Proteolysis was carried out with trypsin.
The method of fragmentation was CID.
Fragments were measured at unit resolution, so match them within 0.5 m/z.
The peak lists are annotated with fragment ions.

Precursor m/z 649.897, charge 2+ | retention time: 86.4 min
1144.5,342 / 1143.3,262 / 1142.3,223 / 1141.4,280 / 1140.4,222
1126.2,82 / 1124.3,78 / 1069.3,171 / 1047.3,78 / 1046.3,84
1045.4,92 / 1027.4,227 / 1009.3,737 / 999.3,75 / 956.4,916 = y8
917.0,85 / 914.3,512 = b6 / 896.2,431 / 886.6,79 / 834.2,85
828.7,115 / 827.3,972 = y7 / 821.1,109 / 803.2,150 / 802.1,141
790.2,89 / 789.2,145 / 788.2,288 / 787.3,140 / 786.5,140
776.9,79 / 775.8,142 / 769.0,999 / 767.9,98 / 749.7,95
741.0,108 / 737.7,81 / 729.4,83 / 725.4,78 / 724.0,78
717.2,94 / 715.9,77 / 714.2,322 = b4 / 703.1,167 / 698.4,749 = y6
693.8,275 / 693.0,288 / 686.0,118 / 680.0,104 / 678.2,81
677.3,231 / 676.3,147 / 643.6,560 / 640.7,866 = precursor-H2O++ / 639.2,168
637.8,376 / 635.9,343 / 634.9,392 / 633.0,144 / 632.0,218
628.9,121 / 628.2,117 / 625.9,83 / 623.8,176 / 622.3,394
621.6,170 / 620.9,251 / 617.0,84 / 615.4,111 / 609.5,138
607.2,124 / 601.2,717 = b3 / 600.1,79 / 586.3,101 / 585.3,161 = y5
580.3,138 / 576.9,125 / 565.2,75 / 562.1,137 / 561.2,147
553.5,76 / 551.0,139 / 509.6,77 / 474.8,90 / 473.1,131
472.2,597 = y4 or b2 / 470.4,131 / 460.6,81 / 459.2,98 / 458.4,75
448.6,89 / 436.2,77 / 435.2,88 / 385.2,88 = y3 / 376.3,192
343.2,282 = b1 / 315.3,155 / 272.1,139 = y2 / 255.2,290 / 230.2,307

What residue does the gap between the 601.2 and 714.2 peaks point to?
The two peaks differ by 113.0; this matches leucine or isoleucine (L/I), residue mass 113.1.

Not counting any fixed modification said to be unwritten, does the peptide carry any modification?
Yes (a TMT 6/10/11-plex tag on the N-terminus).

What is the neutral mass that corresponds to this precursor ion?
In daltons, 1297.779, from (m/z − 1.00728) × 2.

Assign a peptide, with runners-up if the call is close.
[+229.1629]-IEELLSLPR (confidence 0.99)

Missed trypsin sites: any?
None.

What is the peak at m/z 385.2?
What appears at m/z 385.2 is y3, namely the last 3 residues (LPR), charge 1+.

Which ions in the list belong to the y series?
y2, y3, y5, y6, y7 and y8.